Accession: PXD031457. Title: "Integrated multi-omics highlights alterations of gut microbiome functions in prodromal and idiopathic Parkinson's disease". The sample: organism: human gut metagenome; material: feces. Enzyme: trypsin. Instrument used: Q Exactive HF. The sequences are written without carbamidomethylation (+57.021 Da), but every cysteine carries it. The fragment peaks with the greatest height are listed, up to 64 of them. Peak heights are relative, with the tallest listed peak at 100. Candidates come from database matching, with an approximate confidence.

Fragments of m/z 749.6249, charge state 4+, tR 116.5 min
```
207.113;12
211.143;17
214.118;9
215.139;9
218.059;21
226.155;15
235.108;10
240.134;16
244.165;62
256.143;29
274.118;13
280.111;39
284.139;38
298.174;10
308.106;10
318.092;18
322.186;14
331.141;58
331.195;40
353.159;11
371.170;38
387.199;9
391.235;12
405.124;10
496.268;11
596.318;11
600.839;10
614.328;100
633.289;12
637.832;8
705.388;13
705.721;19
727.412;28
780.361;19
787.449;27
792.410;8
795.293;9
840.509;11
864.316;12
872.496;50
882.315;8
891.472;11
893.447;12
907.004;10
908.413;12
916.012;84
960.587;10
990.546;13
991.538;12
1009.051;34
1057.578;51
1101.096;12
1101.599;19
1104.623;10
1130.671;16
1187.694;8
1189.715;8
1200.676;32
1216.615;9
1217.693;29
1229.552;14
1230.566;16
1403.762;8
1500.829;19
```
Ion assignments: 244.165 = y2; 331.195 = y3; 614.328 = y5; 727.412 = y6; 1187.694 = y10; 787.449 = y13(2+); 872.496 = y15(2+); 916.012 = y16(2+); 1009.051 = y17(2+); 1057.578 = y18(2+); 705.388 = y18(3+); 1101.096 = y19(2+); 331.141 = b3; 795.293 = b7; 226.155 = y2-18; 596.318 = y5-18; 907.004 = y16-18(2+); 864.316 = b8-18; 207.113 = FS-28 internal; 211.143 = PL internal; 215.139 = IT internal; 218.059 = GC internal; 235.108 = FS internal; 256.143 = PW-28 internal; 274.118 = WS internal; 280.111 = CF-28 internal; 284.139 = PW internal; 308.106 = CF internal; 318.092 = SDD internal; 353.159 = SPW-18 internal; 371.170 = SPW internal; 387.199 = TER internal; 405.124 = SDDS internal; 705.721 = y18(3+) isotope; 1101.599 = y19(2+) isotope
Top hit: LGCFSDDSPWSGITERPLHILPWSPK
ID confidence: 0.99
Mods: only the fixed ones; Calculated monoisotopic mass: 2994.4698 Da; Share of listed intensity explained: 71%; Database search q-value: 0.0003; Observed mass: 2994.470 Da; Residues whose order the peaks leave open: L1-C3, F4-D7, G12-I13, T14-R16, P17-I20, P22-W23, P25-K26